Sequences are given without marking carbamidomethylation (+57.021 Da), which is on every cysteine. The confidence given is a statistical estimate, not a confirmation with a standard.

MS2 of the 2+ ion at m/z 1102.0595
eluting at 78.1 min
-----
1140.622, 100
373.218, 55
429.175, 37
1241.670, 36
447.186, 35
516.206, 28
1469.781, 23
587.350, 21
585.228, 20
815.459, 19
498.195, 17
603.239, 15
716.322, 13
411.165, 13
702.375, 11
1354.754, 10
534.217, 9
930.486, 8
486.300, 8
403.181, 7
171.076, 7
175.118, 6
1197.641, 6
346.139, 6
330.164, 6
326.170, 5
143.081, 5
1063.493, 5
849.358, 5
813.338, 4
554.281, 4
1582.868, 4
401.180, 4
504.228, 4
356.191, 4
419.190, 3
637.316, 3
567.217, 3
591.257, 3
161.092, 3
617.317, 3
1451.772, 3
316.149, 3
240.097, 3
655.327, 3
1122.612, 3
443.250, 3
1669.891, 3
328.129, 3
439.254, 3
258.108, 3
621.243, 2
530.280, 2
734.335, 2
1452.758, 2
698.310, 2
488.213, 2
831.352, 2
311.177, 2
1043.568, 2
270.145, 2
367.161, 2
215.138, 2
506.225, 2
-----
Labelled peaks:
175.118,y1
373.218,y3
486.300,y4
587.350,y5
702.375,y6
815.459,y7
930.486,y8
1043.568,y9
1140.622,y10
1241.670,y11
1354.754,y12
1469.781,y13
1582.868,y14
1669.891,y15
346.139,b3
447.186,b4
534.217,b5
621.243,b6
734.335,b7
849.358,b8
1063.493,b10
356.191,y3-NH3
1122.612,y10-H2O
1451.772,y13-H2O
1452.758,y13-NH3
328.129,b3-H2O
429.175,b4-H2O
516.206,b5-H2O
603.239,b6-H2O
716.322,b7-H2O
831.352,b8-H2O
419.190,a4
506.225,a5
215.138,LT internal
316.149,SID internal
326.170,PLD internal
330.164,DLT internal
403.181,SSID internal
439.254,PLDI internal
443.250,IDLT internal
554.281,PLDID internal
655.327,PLDIDT internal
Call: [Gln->pyro-Glu]-QFSTSSIDLTPLDIDTLPTR, 99%
Modified residues: cyclisation to pyroglutamate on the N-terminus; Formula: C97H155N23O35; Calculated mass: 2202.1056 Da; Precursor mass error: -0.5 ppm; Measured neutral mass: 2202.104 Da

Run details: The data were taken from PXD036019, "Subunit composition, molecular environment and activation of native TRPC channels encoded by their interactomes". The study covers Mus musculus and Rattus norvegicus. The peptides come from proteins digested with trypsin.